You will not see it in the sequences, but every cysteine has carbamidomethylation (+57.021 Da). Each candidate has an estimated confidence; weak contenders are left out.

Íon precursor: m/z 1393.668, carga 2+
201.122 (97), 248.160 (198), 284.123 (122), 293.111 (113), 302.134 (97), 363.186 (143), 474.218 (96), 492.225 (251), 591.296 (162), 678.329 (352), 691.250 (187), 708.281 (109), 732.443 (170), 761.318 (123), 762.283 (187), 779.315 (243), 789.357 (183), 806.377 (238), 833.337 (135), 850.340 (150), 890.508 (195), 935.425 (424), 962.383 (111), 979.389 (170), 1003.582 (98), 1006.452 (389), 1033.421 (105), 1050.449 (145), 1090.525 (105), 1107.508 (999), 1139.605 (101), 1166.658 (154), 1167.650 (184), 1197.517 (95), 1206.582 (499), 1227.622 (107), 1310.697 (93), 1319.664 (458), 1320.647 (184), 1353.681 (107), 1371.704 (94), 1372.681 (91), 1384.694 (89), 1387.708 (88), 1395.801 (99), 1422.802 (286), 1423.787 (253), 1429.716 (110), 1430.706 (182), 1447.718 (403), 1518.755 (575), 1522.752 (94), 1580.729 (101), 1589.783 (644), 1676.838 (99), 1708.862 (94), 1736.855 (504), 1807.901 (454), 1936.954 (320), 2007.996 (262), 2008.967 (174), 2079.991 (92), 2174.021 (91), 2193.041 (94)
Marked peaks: {"248.16": "y2 +TK", "363.19": "y3 +D", "492.23": "y4 +E", "591.30": "y5 +V", "678.33": "y6 +S", "806.38": "y7 +Q", "935.43": "y8 +E", "1006.45": "y9 +A", "1107.51": "y10 +T", "1206.58": "y11 +V", "1319.66": "y12 +L", "1447.72": "y13 +Q", "1518.76": "y14 +A", "1589.78": "y15 +A", "1736.86": "y16 +F", "1807.90": "y17 +A", "1936.95": "y18 +E", "2008.00": "y19 +A", "2193.04": "y21 +NA", "302.13": "b3 +ATE", "708.28": "b6 +YEN", "779.32": "b7 +A", "979.39": "b9 +AE", "1050.45": "b10 +A", "1197.52": "b11 +F", "1580.73": "b15", "474.22": "y4-H2O", "789.36": "y7-NH3", "1429.72": "y13-H2O", "1430.71": "y13-NH3", "284.12": "b3-H2O", "691.25": "b6-NH3", "761.32": "b7-H2O", "762.28": "b7-NH3", "833.34": "b8-NH3", "962.38": "b9-NH3", "1033.42": "b10-NH3", "201.12": "int VT", "293.11": "int EY"}
Possible identities:
#1 ATEYENAAEAFAAQLVTAEQSVEDTK	0.90
Modified residues: none | Formula: C119H184N30O47 | Monoisotopic mass: 2785.2930 Da | Matched intensity: 75% | Bond coverage: 21 of 25 | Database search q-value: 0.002 | Measured neutral mass: 2785.321 Da | Order not shown by the fragments: A1-E3, Y4-E5, T25-K26

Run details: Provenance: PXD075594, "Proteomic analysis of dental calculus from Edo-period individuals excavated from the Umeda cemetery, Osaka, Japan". Proteolysis: trypsin. The instrument was Q Exactive Plus, and the fragmentation method was HCD.